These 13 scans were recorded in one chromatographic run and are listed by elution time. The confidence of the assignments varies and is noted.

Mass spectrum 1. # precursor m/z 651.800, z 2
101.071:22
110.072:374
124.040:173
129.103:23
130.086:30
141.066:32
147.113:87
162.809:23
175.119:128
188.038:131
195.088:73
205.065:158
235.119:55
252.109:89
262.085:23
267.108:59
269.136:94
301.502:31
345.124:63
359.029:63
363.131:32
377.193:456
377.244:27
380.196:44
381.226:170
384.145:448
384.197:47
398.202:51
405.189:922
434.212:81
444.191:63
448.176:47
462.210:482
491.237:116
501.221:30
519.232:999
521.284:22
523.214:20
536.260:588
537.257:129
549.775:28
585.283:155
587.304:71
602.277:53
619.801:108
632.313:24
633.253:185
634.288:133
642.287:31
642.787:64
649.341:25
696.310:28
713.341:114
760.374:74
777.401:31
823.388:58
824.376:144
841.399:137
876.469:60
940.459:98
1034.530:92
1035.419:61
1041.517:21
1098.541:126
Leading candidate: GM[Oxidation]GTVQQGM[Oxidation]PHK
Estimated probability: 0.99
Calculated mass: 1301.5856 Da | Bond coverage: 8 of 11
Peak labels: 101.071: immonium Q; 110.072: immonium H; 129.103: y1-H2O; 130.086: y1-NH3; 141.066: b2-CH4SO; 147.113: y1; 205.065: b2; 262.085: b3; 345.124: b4-H2O; 363.131: b4; 381.226: y3; 398.202: b5-CH4SO; 444.191: b5-H2O; 462.210: b5; 521.284: y5-CH4SO; 549.775: y10²⁺; 585.283: y5; 619.801: p-CH4SO²⁺; 642.787: p-H2O²⁺; 649.341: y6-CH4SO; 696.310: y6-NH3; 713.341: y6; 777.401: y7-CH4SO; 824.376: y7-NH3; 841.399: y7; 876.469: y8-CH4SO; 940.459: y8; 1041.517: y9; 1098.541: y10

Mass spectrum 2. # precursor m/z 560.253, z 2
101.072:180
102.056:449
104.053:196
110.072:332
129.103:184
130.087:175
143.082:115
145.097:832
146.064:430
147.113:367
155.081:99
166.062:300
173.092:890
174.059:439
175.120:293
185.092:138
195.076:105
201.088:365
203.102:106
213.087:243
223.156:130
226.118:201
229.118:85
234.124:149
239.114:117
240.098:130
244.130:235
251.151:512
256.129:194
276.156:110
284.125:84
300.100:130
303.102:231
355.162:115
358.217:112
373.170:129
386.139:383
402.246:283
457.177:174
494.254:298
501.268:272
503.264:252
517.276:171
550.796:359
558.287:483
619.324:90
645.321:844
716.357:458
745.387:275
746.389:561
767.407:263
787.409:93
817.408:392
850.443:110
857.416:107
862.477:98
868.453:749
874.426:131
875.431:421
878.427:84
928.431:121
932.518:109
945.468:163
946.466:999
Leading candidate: [Acetyl]-METASGPQEK
Estimated probability: 0.99
Calculated mass: 1118.4914 Da | Bond coverage: 8 of 9
Peak labels: 101.072: immonium Q; 102.056: immonium E; 104.053: immonium M; 129.103: y1-H2O; 130.087: y1-NH3; 146.064: a1; 147.113: y1; 174.059: b1; 276.156: y2; 303.102: b2; 355.162: int(PQE); 386.139: b3-H2O; 457.177: b4-H2O; 501.268: y4; 558.287: y5; 645.321: y6; 716.357: y7; 817.408: y8; 928.431: y9-H2O

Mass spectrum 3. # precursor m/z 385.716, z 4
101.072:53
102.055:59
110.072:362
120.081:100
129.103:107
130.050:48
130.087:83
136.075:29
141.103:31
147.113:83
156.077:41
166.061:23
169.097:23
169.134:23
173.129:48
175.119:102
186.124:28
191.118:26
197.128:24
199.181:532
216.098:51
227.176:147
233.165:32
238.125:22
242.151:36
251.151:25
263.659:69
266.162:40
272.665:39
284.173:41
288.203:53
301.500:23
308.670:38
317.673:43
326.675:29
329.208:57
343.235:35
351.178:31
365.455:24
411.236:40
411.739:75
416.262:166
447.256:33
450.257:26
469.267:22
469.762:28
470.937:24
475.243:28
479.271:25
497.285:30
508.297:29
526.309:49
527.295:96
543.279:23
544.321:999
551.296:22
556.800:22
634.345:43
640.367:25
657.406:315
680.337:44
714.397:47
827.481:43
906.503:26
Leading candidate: TFFNLGLLC[Carbamidomethyl]IVSR
Estimated probability: 0.40
Alternatives: TIGGRSEVFLKM[Oxidation]GK as its M+1 isotope, probability 0.15; anything else, probability 0.45
More than one peptide fits the precursor and some of the fragments.
Peak labels, taking the likeliest candidate: 120.081: immonium F; 175.119: y1; 308.670: y5-H2O²⁺; 317.673: y5²⁺; 450.257: y8-H2O²⁺; 634.345: y5; 680.337: b6; 906.503: b8

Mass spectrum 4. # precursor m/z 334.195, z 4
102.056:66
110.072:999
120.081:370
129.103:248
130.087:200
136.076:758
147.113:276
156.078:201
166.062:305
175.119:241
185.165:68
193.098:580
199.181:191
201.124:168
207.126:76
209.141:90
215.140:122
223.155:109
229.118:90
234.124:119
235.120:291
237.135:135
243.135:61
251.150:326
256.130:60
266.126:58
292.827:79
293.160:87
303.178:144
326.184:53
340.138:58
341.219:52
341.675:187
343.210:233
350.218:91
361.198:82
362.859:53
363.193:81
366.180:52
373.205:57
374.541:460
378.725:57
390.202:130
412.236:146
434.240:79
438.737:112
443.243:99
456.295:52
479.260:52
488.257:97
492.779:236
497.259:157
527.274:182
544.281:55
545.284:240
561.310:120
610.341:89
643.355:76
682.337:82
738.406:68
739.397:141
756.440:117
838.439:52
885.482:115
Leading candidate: VLHVELNRPEK
Estimated probability: 0.99
Calculated mass: 1332.7514 Da | Bond coverage: 8 of 10
Peak labels: 102.056: immonium E; 110.072: immonium H; 129.103: y1-H2O; 130.087: y1-NH3; 147.113: y1; 185.165: a2; 350.218: b3; 366.180: int(HVE); 373.205: y3; 374.541: y9³⁺; 378.725: y6²⁺; 412.236: y10³⁺; 434.240: y7-H2O²⁺; 443.243: y7²⁺; 479.260: int(LHVE); 492.779: y8²⁺; 561.310: y9²⁺; 643.355: y5; 756.440: y6; 885.482: y7

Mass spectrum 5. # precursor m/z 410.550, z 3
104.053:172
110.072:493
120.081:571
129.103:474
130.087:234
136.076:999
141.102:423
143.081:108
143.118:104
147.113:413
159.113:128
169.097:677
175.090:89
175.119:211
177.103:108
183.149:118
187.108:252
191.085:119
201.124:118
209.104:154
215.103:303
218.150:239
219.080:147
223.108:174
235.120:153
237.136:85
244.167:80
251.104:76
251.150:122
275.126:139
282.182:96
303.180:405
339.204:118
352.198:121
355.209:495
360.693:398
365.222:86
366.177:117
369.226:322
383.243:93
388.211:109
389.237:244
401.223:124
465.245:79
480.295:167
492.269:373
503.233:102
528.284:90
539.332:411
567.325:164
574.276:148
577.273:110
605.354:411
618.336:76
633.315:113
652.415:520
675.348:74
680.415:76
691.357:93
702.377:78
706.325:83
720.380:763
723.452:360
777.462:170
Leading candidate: YSMAPLSPHVK
Estimated probability: 0.99
Calculated mass: 1228.6274 Da | Bond coverage: 7 of 10
Peak labels: 104.053: immonium M; 110.072: immonium H; 129.103: y1-H2O; 130.087: y1-NH3; 136.076: immonium Y; 147.113: y1; 223.108: a2; 251.104: b2; 282.182: int(APL); 383.243: y3; 389.237: y7²⁺; 480.295: y4; 567.325: y5; 680.415: y6; 777.462: y7

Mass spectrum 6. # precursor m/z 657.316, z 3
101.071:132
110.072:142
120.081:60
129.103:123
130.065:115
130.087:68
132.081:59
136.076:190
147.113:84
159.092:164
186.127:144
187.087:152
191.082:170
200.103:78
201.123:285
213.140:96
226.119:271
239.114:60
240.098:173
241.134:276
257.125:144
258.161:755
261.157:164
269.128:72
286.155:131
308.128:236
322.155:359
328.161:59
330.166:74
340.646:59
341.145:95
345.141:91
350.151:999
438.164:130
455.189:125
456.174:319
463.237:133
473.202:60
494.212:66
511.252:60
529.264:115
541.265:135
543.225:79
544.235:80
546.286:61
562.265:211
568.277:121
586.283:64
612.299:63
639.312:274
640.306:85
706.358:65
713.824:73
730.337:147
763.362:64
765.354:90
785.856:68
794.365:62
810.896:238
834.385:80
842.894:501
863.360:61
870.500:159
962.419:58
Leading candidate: WVPQMADHAEVM[Oxidation]QGINK
Estimated probability: 0.85
Alternatives: anything else, probability 0.15
Calculated mass: 1968.9186 Da | Bond coverage: 6 of 16
Peak labels: 101.071: immonium Q; 110.072: immonium H; 129.103: y1-H2O; 130.087: y1-NH3; 147.113: y1; 159.092: immonium W; 258.161: a2; 261.157: y2; 286.155: b2; 543.225: int(PQMAD); 562.265: y15³⁺; 706.358: y6; 730.337: y13²⁺; 785.856: y14-NH3²⁺; 794.365: y14²⁺; 810.896: y15-CH4SO²⁺; 834.385: y15-NH3²⁺; 842.894: y15²⁺

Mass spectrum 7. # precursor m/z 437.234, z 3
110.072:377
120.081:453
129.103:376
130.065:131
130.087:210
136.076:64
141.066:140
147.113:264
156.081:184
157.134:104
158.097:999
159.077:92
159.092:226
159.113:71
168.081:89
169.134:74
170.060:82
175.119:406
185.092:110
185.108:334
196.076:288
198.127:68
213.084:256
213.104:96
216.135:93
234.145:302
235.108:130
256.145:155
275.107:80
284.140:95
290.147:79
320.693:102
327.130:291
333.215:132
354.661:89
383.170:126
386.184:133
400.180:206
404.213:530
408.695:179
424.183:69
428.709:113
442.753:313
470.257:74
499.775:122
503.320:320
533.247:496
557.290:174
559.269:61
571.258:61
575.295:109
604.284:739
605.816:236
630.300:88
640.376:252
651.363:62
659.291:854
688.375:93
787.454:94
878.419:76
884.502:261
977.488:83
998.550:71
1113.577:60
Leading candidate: VPDNPFHGIVSK
Estimated probability: 0.99
Calculated mass: 1308.6826 Da | Bond coverage: 10 of 11
Peak labels: 110.072: immonium H; 120.081: immonium F; 129.103: y1-H2O; 130.087: y1-NH3; 147.113: y1; 169.134: a2; 216.135: y2-H2O; 234.145: y2; 320.693: y6²⁺; 327.130: int(PDN); 333.215: y3; 404.213: y11³⁺; 424.183: int(PDNP); 442.753: y8²⁺; 499.775: y9²⁺; 503.320: y5; 557.290: y10²⁺; 605.816: y11²⁺; 640.376: y6; 651.363: int(PFHGIV); 787.454: y7; 884.502: y8; 977.488: b9; 998.550: y9; 1113.577: y10

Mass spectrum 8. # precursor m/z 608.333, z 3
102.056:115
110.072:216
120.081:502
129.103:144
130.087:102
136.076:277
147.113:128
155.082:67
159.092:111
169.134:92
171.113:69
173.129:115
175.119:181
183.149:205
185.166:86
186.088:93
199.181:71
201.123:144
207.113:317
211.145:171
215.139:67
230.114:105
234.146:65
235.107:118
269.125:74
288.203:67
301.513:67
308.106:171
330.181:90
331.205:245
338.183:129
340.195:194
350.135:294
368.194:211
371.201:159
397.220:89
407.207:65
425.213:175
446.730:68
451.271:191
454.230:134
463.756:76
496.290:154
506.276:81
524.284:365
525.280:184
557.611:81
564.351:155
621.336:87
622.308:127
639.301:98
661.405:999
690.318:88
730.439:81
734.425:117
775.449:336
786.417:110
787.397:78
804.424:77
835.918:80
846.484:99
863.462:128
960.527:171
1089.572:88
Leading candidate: VGPGGGVPLENANPLIYR
Estimated probability: 0.99
Calculated mass: 1821.9737 Da | Bond coverage: 13 of 17
Peak labels: 102.056: immonium E; 129.103: a2; 136.076: immonium Y; 155.082: int(GP); 175.119: y1; 183.149: int(PL-CO); 186.088: int(NA); 211.145: int(PL); 269.125: int(GPGG); 331.205: y5²⁺; 338.183: y2; 368.194: b5; 397.220: a6; 407.207: b6-H2O; 425.213: b6; 451.271: y3; 454.230: int(PLEN); 496.290: a7; 506.276: b7-H2O; 524.284: b7; 564.351: y4; 621.336: b8; 661.405: y5; 734.425: b9; 775.449: y6; 846.484: y7; 863.462: b10; 960.527: y8; 1089.572: y9

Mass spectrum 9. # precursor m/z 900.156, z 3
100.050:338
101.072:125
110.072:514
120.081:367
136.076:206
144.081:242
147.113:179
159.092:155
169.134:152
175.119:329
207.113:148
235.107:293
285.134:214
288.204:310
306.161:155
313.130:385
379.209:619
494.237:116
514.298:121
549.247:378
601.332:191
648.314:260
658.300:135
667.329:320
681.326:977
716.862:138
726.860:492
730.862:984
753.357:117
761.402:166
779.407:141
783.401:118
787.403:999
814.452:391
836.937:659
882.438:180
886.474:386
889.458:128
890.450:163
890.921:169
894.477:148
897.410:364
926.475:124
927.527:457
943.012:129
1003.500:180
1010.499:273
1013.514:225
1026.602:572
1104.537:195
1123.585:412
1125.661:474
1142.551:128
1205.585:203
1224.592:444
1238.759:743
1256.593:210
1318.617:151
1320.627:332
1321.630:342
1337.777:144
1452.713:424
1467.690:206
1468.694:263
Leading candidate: RPPAESDLAATDHVLVVINVSPLER
Estimated probability: 0.90
Calculated mass: 2697.4450 Da | Bond coverage: 11 of 24
Peak labels: 110.072: immonium H; 175.119: y1; 514.298: y4; 601.332: y5; 681.326: b13²⁺; 730.862: b14²⁺; 753.357: b7; 787.403: b15²⁺; 814.452: y7; 836.937: b16²⁺; 886.474: b17²⁺; 894.477: p-NH3³⁺; 927.527: y8; 943.012: b18²⁺; 1026.602: y9; 1125.661: y10; 1224.592: b12; 1238.759: y11

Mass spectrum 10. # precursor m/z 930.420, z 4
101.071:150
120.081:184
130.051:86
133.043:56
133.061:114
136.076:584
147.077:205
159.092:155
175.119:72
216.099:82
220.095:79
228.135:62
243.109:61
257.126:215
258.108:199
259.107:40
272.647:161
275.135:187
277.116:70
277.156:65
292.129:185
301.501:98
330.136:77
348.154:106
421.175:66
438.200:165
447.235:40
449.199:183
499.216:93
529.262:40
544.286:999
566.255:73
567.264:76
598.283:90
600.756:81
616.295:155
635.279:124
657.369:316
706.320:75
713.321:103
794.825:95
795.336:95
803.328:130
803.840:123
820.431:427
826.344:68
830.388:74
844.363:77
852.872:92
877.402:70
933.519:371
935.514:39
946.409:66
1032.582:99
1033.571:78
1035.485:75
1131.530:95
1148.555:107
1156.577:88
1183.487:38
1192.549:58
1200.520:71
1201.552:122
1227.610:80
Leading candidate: QGM[Oxidation]GHGELSSEAYNQVWEEC[Carbamidomethyl]YSQVLYLPGQSR
Estimated probability: 0.90
Calculated mass: 3717.6464 Da | Bond coverage: 11 of 31
Peak labels: 101.071: a1; 133.043: immonium C(cam); 136.076: immonium Y; 159.092: immonium W; 175.119: y1; 216.099: int(SQ); 228.135: int(QV); 243.109: int(NQ); 272.647: y5²⁺; 277.156: int(LY); 447.235: y4; 544.286: y5; 600.756: b12²⁺; 657.369: y6; 794.825: b15-NH3²⁺; 803.328: b15²⁺; 820.431: y7; 826.344: b8; 844.363: b16-NH3²⁺; 852.872: b16²⁺; 933.519: y8; 1032.582: y9; 1183.487: b12-NH3

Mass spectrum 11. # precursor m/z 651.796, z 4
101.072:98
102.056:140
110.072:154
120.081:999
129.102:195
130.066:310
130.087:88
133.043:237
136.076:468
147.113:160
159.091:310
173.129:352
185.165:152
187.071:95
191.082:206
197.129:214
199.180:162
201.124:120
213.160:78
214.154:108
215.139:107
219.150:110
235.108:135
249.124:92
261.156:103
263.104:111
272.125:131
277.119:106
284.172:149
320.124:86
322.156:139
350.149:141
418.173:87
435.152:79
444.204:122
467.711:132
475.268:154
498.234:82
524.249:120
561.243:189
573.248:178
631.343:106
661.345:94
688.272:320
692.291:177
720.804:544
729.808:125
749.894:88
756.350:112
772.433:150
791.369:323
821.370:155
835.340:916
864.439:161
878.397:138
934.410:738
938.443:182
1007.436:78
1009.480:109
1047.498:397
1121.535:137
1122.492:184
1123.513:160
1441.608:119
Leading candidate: QLLHWC[Carbamidomethyl]GEDFDGVIVFDEC[Carbamidomethyl]HK
Estimated probability: 0.90
Calculated mass: 2603.1573 Da | Bond coverage: 9 of 20
Peak labels: 101.072: a1; 102.056: immonium E; 110.072: immonium H; 120.081: immonium F; 129.102: y1-H2O; 130.087: y1-NH3; 133.043: immonium C(cam); 147.113: y1; 159.091: immonium W; 185.165: int(VI-CO); 187.071: int(GE); 213.160: int(VI); 214.154: a2; 235.108: int(DF-CO); 263.104: int(DF); 272.125: int(DGV); 284.172: y2; 320.124: int(FDG); 418.173: y6²⁺; 435.152: int(DFDG); 444.204: y3; 467.711: y7²⁺; 475.268: b4-NH3; 524.249: y8²⁺; 561.243: b9-H2O²⁺; 573.248: y4; 661.345: b5-NH3; 688.272: y5; 692.291: b11-H2O²⁺; 720.804: b12-H2O²⁺; 729.808: b12²⁺; 821.370: b6-NH3; 835.340: y6; 878.397: b7-NH3; 934.410: y7; 1007.436: b8-NH3; 1047.498: y8

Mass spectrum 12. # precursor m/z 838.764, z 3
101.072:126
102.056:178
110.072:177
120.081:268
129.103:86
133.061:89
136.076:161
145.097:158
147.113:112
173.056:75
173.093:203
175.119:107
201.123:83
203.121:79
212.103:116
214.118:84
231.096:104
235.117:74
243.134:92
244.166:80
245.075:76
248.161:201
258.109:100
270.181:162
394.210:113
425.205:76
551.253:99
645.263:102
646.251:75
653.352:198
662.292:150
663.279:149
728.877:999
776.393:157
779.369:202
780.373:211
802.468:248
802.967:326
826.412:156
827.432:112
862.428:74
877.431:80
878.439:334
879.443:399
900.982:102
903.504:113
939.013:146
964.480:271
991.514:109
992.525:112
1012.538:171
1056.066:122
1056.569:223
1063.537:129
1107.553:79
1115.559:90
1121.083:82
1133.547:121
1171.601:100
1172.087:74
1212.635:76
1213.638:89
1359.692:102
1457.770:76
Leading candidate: QELAVFSSPVPPAQVSTPEDFIR
Estimated probability: 0.90
Calculated mass: 2513.2802 Da | Bond coverage: 9 of 22
Peak labels: 101.072: a1; 102.056: immonium E; 120.081: immonium F; 175.119: y1; 258.109: b2; 394.210: int(PPAQ); 425.205: b4-NH3; 728.877: y13²⁺; 776.393: y6; 862.428: b8; 877.431: y7; 964.480: y8; 1063.537: y9; 1359.692: y12

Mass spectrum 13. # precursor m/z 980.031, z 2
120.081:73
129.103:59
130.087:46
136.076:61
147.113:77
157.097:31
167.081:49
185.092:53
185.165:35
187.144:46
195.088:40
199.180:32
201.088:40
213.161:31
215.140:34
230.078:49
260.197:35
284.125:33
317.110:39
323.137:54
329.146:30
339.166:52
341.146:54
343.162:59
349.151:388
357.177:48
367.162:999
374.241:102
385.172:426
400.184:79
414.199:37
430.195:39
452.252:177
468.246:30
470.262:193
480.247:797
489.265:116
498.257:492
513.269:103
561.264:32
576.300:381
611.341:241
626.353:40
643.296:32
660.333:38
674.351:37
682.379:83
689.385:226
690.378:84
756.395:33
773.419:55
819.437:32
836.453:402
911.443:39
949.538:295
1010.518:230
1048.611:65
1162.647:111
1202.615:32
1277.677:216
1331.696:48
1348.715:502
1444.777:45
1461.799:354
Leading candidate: [Gln->pyro-Glu]-QATTIIADNVIFLSDNIK
Estimated probability: 0.90
Calculated mass: 1958.0361 Da | Bond coverage: 15 of 17
Peak labels: 120.081: immonium F; 129.103: y1-H2O; 130.087: y1-NH3; 147.113: y1; 185.165: int(VI-CO); 187.144: int(TI-CO); 213.161: int(VI); 215.140: int(TI); 230.078: int(DN); 260.197: y2; 284.125: b3; 317.110: int(SDN); 329.146: int(DNV); 343.162: int(DNI); 357.177: a4; 367.162: b4-H2O; 374.241: y3; 385.172: b4; 400.184: int(ADNV); 414.199: int(IADN); 430.195: int(LSDN); 470.262: a5; 480.247: b5-H2O; 489.265: y4; 498.257: b5; 576.300: y5; 611.341: b6; 682.379: b7; 689.385: y6; 836.453: y7; 911.443: b9; 949.538: y8; 1010.518: b10; 1048.611: y9; 1162.647: y10; 1277.677: y11; 1331.696: y12-NH3; 1348.715: y12; 1444.777: y13-NH3; 1461.799: y13

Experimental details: Conditions of this sample: organism: Gallus gallus; fraction: high-pH fraction 7. Protease: trypsin. Acquisition: HCD on Q Exactive.